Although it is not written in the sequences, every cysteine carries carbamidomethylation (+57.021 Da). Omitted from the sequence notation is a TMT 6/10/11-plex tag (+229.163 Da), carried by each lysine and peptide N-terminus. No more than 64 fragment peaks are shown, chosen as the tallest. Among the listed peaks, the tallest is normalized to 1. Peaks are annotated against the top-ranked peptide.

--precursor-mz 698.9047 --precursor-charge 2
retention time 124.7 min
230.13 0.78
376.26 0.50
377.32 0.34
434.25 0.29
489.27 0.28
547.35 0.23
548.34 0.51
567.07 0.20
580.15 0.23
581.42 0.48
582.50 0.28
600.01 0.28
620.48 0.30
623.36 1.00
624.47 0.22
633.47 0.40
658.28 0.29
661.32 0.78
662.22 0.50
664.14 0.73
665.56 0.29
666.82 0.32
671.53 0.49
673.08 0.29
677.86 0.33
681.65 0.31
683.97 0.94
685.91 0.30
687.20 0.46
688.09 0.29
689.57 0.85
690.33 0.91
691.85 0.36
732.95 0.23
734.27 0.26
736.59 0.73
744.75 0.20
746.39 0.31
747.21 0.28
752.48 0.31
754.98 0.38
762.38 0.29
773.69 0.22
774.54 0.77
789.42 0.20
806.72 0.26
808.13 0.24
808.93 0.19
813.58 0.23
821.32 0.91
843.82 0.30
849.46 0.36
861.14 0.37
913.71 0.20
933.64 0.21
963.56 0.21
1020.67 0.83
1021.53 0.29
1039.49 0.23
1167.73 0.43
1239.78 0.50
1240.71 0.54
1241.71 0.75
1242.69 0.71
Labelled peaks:
  376.26 y1+ +K
  623.36 y3+ +SC
  736.59 y4+ +L
  849.46 y5+ +I
  963.56 y6+ +N
  1020.67 y7+ +G
  434.25 b2+ +FG
  548.34 b3+ +N
  661.32 b4+ +I
  774.54 b5+ +L
  690.33 parent-H2O++
  624.47 y3+ isotope
Candidates, best first:
1. FGNILSCK, probability 99%
Chemical formula: C57[13C]8H107N13[15N]2O16S
Theoretical neutral mass: 1395.7950 Da
Share of listed intensity explained: 27%
Bond coverage: 6 of 7
Measured neutral mass: 1395.795 Da
Order taken from the database: S6-C7

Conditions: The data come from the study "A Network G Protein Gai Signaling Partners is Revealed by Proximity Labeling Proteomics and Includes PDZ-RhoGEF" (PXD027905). The origin of the sample is Homo sapiens. Digestion protease: trypsin. MS/MS on Orbitrap Fusion, fragmentation by CID. Low-resolution MS/MS; allow 0.5 m/z on fragment masses.